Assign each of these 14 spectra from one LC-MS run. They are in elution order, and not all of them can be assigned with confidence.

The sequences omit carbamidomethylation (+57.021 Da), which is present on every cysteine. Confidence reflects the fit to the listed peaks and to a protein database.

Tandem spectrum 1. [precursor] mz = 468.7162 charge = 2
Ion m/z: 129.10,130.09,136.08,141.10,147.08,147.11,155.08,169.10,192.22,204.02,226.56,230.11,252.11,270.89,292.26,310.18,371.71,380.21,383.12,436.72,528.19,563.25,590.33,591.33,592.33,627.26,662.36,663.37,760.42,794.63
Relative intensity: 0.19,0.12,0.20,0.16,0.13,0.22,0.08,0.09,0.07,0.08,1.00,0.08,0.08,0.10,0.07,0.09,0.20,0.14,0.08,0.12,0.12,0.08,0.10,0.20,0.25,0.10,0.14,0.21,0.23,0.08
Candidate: HNM[Oxidation]EVYK
How sure: 98%
Runners-up: none in contention
Intensity explained: 26%
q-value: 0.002
Source protein: Aminomethyltransferase (gcvT, A0A1M7SI14)
Taxon: Fervidobacterium gondwanense
Measured neutral mass: 935.418 Da
Order not shown by the fragments: H1-N2, M3-E4
Peak labels: {"y1": 147.11, "y2": 310.18, "b2": 252.11, "b4": 528.19, "b5": 627.26, "y1-H2O": 129.10, "y1-NH3": 130.09, "p-CH4SO²⁺": 436.72, "imm(Y)": 136.08}

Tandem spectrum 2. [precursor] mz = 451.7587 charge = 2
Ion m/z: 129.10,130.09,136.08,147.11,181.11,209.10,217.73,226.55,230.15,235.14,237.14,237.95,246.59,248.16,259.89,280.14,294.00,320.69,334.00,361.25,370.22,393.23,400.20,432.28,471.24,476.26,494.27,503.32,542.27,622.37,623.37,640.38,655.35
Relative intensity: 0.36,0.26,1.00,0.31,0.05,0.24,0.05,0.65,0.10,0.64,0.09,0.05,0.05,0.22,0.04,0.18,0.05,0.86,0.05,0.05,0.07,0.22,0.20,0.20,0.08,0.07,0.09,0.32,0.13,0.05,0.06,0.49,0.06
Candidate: YVHAALTK
How sure: 99%
Runners-up: none in contention
Intensity explained: 84%
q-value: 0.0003
Source protein: Carbohydrate ABC transporter substrate-binding protein, CUT1 family (SAMN02745226_00049, A0A1M7RR52)
Taxon: Fervidobacterium gondwanense
Measured neutral mass: 901.503 Da
Order not shown by the fragments: none
Peak labels: {"y1": 147.11, "y2": 248.16, "y3": 361.25, "y4": 432.28, "y5": 503.32, "y6": 640.38, "y6²⁺": 320.69, "y7²⁺": 370.22, "b3": 400.20, "b4": 471.24, "b5": 542.27, "b6": 655.35, "y1-H2O": 129.10, "y1-NH3": 130.09, "y2-H2O": 230.15, "y6-H2O": 622.37, "a2": 235.14, "int HA-CO": 181.11, "int HA": 209.10, "int VH": 237.14, "int HAA": 280.14, "int HAAL": 393.23, "imm(Y)": 136.08}

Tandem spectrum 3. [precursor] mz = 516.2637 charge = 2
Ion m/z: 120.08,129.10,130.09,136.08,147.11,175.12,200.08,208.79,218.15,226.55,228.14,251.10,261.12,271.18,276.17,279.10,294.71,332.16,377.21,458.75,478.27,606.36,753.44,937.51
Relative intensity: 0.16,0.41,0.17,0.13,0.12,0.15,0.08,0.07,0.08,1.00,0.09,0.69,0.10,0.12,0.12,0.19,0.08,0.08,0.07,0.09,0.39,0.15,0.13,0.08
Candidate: DYFKPYAK
How sure: 99%
Runners-up: none in contention
Intensity explained: 65%
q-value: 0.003
Source protein: FecR family protein (SAMN02745226_00216, A0A1M7RVH0)
Taxon: Fervidobacterium gondwanense
Measured neutral mass: 1030.513 Da
Order not shown by the fragments: P5-Y6
Peak labels: {"y1": 147.11, "y2": 218.15, "y4": 478.27, "y5": 606.36, "y6": 753.44, "y6²⁺": 377.21, "y7²⁺": 458.75, "b2": 279.10, "y1-H2O": 129.10, "y1-NH3": 130.09, "a2": 251.10, "int PY": 261.12, "int FK": 276.17, "int PYA": 332.16, "imm(F)": 120.08, "imm(Y)": 136.08}

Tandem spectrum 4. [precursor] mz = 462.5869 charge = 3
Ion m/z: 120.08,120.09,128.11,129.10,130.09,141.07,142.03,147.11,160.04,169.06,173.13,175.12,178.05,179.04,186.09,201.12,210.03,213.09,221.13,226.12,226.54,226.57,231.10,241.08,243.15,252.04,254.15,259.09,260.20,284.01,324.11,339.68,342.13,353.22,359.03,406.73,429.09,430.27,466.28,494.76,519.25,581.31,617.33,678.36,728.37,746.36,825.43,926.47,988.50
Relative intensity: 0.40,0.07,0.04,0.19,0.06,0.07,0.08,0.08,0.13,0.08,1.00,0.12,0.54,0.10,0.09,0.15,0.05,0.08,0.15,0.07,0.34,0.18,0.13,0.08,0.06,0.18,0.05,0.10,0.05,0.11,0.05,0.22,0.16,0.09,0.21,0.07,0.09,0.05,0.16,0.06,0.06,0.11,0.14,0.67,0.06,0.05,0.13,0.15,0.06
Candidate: ANLVNKEPEMLK
How sure: 90%
Runners-up: none in contention
Intensity explained: 13%
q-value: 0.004
Source protein: Isoleucine--tRNA ligase (ileS, A0A1M7TER0)
Taxon: Fervidobacterium gondwanense
Measured neutral mass: 1384.739 Da
Order not shown by the fragments: A1-N2, L3-V4, N5-K6, P8-M10
Peak labels: {"y1": 147.11, "y2": 260.20, "y5": 617.33, "y6": 746.36, "y8": 988.50, "y8²⁺": 494.76, "b2": 186.09, "y1-H2O": 129.10, "y1-NH3": 130.09, "y6-H2O": 728.37, "b2-NH3": 169.06}

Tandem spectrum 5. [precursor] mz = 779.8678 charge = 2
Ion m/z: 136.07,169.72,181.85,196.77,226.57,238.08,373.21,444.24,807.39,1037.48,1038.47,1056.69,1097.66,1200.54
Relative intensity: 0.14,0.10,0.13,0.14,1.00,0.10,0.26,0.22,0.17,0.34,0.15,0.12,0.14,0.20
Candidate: LGTSYTETFDAPEK
How sure: 90%
Runners-up: none in contention
Intensity explained: 42%
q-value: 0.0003
Source protein: PmbA protein (SAMN02745226_00398, A0A1M7S0E7)
Taxon: Fervidobacterium gondwanense
Measured neutral mass: 1557.721 Da
Order not shown by the fragments: L1-S4, T6-E7, T8-D10, P12-K14
Peak labels: {"y3": 373.21, "y4": 444.24, "y7": 807.39, "y9": 1037.48, "y10": 1200.54, "imm(Y)": 136.07}

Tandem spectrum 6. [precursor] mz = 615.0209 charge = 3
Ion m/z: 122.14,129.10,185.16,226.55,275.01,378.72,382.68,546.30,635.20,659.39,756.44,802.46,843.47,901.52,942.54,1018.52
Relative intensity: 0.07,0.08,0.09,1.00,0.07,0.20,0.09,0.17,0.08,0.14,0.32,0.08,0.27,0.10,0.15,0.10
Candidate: KVVITGM[Oxidation]GVVSPLGNSIR
How sure: 90%
Runners-up: none in contention
Intensity explained: 47%
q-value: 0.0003
Source protein: 3-oxoacyl-[acyl-carrier-protein] synthase 2 (SAMN02745226_00606, A0A1M7S6Z7)
Taxon: Fervidobacterium gondwanense
Measured neutral mass: 1842.041 Da
Order not shown by the fragments: K1-G8, G14-R18
Peak labels: {"y5": 546.30, "y6": 659.39, "y7": 756.44, "y7²⁺": 378.72, "y8": 843.47, "y9": 942.54, "b8": 802.46, "b9": 901.52}

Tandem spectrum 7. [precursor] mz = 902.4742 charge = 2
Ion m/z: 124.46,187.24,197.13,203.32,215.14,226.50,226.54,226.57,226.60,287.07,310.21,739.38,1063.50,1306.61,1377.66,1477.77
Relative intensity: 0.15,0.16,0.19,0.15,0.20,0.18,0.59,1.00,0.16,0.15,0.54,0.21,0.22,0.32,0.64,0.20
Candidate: ITLVANENYWREPAK
How sure: 60%
Runners-up: none in contention
Measured neutral mass: 1802.934 Da
Peak labels: {"y10": 1306.61, "y11": 1377.66, "b2": 215.14, "b2-H2O": 197.13, "b3-H2O": 310.21}

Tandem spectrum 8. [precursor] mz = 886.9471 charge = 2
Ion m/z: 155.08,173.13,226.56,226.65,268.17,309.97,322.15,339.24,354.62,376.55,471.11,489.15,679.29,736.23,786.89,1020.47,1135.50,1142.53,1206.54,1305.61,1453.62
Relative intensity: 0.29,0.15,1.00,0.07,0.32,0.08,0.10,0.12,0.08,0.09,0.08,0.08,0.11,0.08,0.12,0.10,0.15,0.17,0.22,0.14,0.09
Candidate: SIPGLVADDLINQDM[Oxidation]R
How sure: 90%
Runners-up: none in contention
Intensity explained: 32%
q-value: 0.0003
Source protein: Carbohydrate ABC transporter substrate-binding protein, CUT1 family (SAMN02745226_00441, A0A1M7S4G9)
Taxon: Fervidobacterium gondwanense
Measured neutral mass: 1771.880 Da
Order not shown by the fragments: S1-L5, D9-D14, M15-R16
Peak labels: {"y2": 322.15, "y8": 1020.47, "y9": 1135.50, "y10": 1206.54, "y11": 1305.61, "a2": 173.13, "int IPG": 268.17}

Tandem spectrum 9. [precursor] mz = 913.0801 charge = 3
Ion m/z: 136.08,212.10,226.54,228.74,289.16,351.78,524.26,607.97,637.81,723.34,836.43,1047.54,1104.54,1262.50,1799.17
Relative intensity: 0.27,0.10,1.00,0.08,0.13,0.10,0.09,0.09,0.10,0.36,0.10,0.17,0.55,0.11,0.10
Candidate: YLCECIDSGYVSSVGPNIGTFENR
How sure: 60%
Runners-up: none in contention
Measured neutral mass: 2736.218 Da
Peak labels: {"y2": 289.16, "y6": 723.34, "y7": 836.43, "y9²⁺": 524.26, "y10": 1104.54, "int PN": 212.10, "imm(Y)": 136.08}

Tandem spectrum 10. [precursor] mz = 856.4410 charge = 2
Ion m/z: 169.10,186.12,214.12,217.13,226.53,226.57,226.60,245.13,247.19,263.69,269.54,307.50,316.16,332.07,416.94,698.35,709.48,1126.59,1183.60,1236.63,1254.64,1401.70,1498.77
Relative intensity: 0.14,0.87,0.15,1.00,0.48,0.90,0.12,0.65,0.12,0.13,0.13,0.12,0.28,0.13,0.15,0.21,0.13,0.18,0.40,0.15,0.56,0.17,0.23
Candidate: NVPFAGTDVIMFTTAK
How sure: 90%
Runners-up: none in contention
Intensity explained: 43%
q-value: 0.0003
Source protein: Carbohydrate ABC transporter substrate-binding protein, CUT1 family (SAMN02745226_01350, A0A1M7SYG6)
Taxon: Fervidobacterium gondwanense
Measured neutral mass: 1710.867 Da
Order not shown by the fragments: N1-V2, T7-I10, M11-K16
Peak labels: {"y6": 698.35, "y10": 1126.59, "y11": 1183.60, "y12": 1254.64, "y13": 1401.70, "y14": 1498.77, "b2": 214.12, "y12-H2O": 1236.63, "a2": 186.12, "int PFA": 316.16}

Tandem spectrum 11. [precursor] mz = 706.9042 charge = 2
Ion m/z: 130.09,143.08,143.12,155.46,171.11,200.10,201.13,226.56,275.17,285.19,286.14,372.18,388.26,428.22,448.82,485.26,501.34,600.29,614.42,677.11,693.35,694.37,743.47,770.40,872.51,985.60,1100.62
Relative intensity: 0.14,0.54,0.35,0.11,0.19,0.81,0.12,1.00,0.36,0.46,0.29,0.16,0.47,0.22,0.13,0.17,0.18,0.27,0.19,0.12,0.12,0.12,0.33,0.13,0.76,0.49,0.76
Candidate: AAGLDIEELIIGAK
How sure: 99%
Runners-up: none in contention
Intensity explained: 73%
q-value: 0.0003
Source protein: Glucose-6-phosphate isomerase (pgi, A0A1M7T726)
Taxon: Fervidobacterium gondwanense
Measured neutral mass: 1411.794 Da
Order not shown by the fragments: G12-K14
Peak labels: {"y3": 275.17, "y4": 388.26, "y5": 501.34, "y6": 614.42, "y7": 743.47, "y8": 872.51, "y9": 985.60, "y10": 1100.62, "b2": 143.08, "b3": 200.10, "b5": 428.22, "y1-NH3": 130.09, "y2-NH3": 201.13, "int GL-CO": 143.12, "int GL": 171.11, "int GLD": 286.14, "int IEE": 372.18, "int IEEL": 485.26}

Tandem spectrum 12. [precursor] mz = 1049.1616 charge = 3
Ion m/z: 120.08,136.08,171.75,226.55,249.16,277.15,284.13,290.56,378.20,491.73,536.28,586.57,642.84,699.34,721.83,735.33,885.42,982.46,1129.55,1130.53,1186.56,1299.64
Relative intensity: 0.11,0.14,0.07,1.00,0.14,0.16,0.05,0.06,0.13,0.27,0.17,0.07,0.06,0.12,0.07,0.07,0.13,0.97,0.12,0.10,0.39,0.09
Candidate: LYTPEDIEHIDYVEEIGFPGEYPYTR
How sure: 90%
Runners-up: none in contention
Intensity explained: 66%
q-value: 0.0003
Source protein: methylmalonyl-CoA mutase (SAMN02745226_00268, A0A1M7RX91)
Taxon: Fervidobacterium gondwanense
Measured neutral mass: 3144.463 Da
Order not shown by the fragments: L1-Y2, P4-E15, G20-E21, P23-R26
Peak labels: {"y4": 536.28, "y5": 699.34, "y7": 885.42, "y8": 982.46, "y8²⁺": 491.73, "y9": 1129.55, "y10": 1186.56, "y11": 1299.64, "b2": 277.15, "b3": 378.20, "a2": 249.16, "imm(F)": 120.08, "imm(Y)": 136.08}

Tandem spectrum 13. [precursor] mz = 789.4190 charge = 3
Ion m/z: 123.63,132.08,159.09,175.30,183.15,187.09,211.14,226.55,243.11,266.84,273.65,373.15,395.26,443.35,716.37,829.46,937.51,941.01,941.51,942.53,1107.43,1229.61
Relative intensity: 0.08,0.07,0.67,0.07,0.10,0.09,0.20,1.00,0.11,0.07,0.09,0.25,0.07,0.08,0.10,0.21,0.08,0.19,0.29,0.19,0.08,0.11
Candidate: DAWIPLIAEKYEFVNSTTLR
How sure: 60%
Runners-up: none in contention
Measured neutral mass: 2365.235 Da
Peak labels: {"y8": 937.51, "y10": 1229.61, "y16²⁺": 941.01, "b3": 373.15, "int PLIA": 395.26, "imm(W)": 159.09, "y16²⁺ isotope": 941.51}

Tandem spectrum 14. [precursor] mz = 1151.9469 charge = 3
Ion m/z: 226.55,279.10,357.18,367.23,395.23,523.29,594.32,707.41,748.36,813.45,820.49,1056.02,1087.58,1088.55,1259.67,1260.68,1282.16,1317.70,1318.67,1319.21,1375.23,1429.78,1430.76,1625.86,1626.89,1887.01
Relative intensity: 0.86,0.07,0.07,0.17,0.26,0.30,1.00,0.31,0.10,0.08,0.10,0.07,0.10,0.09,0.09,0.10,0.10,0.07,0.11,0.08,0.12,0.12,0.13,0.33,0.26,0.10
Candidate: [Gln->pyro-Glu]-QVAIQALIAGDIDYIFNPVGLTAGEAEQLKGQK
How sure: 90%
Runners-up: none in contention
Intensity explained: 61%
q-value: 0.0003
Source protein: ABC-type transport system, substrate-binding protein (SAMN02745226_01746, A0A1M7T9A5)
Taxon: Fervidobacterium gondwanense
Measured neutral mass: 3452.819 Da
Order not shown by the fragments: Q1-I4, G10-I15, F16-N17, P18-V19, G20-L21, T22-A23, G24-K33
Peak labels: {"y10": 1087.58, "y12": 1259.67, "y14": 1429.78, "y16²⁺": 813.45, "y18": 1887.01, "y24²⁺": 1282.16, "y25²⁺": 1317.70, "y27²⁺": 1430.76, "b4": 395.23, "b5": 523.29, "b6": 594.32, "b7": 707.41, "b8": 820.49, "a4": 367.23, "int DY": 279.10, "int IAGD": 357.18, "y12 isotope": 1260.68}

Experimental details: Organism of origin: Fervidobacterium gondwanense DSM 13020. Recorded for this sample: strain: DSM 13020; genome: CP126501. Digested with trypsin. Instrument = Orbitrap Exploris 480.